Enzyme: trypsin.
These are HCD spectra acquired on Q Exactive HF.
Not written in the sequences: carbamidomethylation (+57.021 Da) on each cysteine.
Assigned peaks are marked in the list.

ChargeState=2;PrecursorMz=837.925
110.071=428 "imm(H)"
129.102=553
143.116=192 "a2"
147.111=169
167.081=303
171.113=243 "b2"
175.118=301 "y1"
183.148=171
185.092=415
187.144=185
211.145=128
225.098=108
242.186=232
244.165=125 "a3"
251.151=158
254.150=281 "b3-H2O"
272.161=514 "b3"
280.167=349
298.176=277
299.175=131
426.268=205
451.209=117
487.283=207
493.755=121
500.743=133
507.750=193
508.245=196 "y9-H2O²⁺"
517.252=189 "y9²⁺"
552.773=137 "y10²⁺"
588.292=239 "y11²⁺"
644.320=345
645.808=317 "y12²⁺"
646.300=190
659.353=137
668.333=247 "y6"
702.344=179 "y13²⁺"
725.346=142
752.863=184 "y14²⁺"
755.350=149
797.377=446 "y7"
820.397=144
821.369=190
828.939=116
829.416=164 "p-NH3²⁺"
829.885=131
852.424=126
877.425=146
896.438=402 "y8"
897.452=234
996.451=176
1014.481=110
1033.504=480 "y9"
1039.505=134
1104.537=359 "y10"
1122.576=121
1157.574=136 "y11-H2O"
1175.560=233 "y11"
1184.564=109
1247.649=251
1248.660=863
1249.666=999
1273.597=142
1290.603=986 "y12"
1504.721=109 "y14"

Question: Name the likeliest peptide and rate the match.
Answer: GITIN[Deamidated]AAHVEYSTAAR - 0.99